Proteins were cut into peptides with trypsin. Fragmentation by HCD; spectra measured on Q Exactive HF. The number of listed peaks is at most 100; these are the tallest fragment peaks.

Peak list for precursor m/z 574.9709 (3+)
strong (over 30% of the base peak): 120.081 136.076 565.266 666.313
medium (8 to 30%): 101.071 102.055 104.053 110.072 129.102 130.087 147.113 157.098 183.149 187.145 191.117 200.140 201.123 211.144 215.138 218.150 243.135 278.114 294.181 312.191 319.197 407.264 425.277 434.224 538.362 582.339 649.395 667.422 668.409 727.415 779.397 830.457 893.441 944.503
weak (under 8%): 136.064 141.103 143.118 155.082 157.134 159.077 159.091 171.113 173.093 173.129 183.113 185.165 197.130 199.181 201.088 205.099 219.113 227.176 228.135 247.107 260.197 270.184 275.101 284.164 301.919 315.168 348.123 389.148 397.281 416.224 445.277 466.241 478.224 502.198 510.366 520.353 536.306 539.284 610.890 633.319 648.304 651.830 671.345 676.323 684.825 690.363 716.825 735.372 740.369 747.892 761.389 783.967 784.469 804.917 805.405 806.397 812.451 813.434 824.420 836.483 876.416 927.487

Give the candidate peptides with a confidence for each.
PLTLLEYNLTMDTAK
Probability correct: 99%

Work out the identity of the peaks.
y1 (147.113) | y2 (218.150) | y3 (319.197) | y4 (434.224) | y5 (565.266) | y6 (666.313) | y7 (779.397) | y8 (893.441) | y14 2+ (813.434) | b2 (211.144) | b3 (312.191) | b4 (425.277) | b5 (538.362) | b8 (944.503) | y1-H2O (129.102) | y1-NH3 (130.087) | y2-H2O (200.140) | y2-NH3 (201.123) | y6-H2O (648.304) | y7-H2O (761.389) | y8-NH3 (876.416) | y14-NH3 2+ (804.917) | b3-H2O (294.181) | b4-H2O (407.264) | b5-H2O (520.353) | b6-H2O (649.395) | b7-H2O (812.451) | b8-NH3 (927.487) | a2 (183.149) | a4 (397.281) | a5 (510.366) | TA-H2O internal (155.082) | TA internal (173.093) | LT-CO internal (187.145) | LT-H2O internal (197.130) | LL-CO internal (199.181) | LT internal (215.138) | LL internal (227.176) | NL internal (228.135) | LE internal (243.135) | YN internal (278.114) | TMD internal (348.123) | imm E (102.055) | imm M (104.053) | imm Y (136.076)

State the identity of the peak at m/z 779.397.
m/z 779.397: y7, the last 7 residues (LTMDTAK), charge 1+.